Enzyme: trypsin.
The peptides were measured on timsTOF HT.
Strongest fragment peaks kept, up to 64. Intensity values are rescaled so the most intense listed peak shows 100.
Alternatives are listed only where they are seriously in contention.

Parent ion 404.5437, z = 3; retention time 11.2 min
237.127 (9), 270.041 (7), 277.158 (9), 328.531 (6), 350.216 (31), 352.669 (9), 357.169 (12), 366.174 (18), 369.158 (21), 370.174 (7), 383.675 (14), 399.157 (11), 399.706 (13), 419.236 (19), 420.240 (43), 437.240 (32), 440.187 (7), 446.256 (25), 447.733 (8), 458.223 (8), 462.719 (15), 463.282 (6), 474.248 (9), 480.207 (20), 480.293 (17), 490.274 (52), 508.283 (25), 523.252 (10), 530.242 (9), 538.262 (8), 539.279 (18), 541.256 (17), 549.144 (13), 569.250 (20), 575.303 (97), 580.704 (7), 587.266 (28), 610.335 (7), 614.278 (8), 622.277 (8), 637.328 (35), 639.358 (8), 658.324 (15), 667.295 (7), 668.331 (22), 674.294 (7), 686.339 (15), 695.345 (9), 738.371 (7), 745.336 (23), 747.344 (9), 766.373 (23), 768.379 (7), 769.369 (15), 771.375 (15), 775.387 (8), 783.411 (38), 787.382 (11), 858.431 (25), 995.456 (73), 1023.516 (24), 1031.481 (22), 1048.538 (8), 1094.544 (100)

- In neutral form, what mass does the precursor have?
  1210.609 Da. Working: subtract the proton mass 1.00728 from the m/z, then multiply by 3.

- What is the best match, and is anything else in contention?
  VHLSAEEKEAV
Match probability: 99%

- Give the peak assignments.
  b10 (1094.544) | y5 (575.303) | b5-H2O (490.274) | b6 (637.328) | b3 (350.216) | b5 (508.283) | y4 (446.256) | b9 (1023.516) | b7 (766.373) | b4-H2O (419.236) | a5 (480.293) | y6-H2O (686.339) | int(AEEK) (458.223) | y7 (775.387) | b8 2+ (447.733) | a7 (738.371)

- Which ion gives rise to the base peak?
  The ion observed at m/z 1094.544 is b10. It represents the first 10 residues (VHLSAEEKEA), charge 1+.

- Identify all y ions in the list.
  y4, y5 and y7.

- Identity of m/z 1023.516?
  The peak at m/z 1023.516 comes from b9, that is, the first 9 residues (VHLSAEEKE), charge 1+.

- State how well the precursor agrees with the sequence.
  The calculated value is m/z 404.5471, and the resulting error is -8.3 ppm.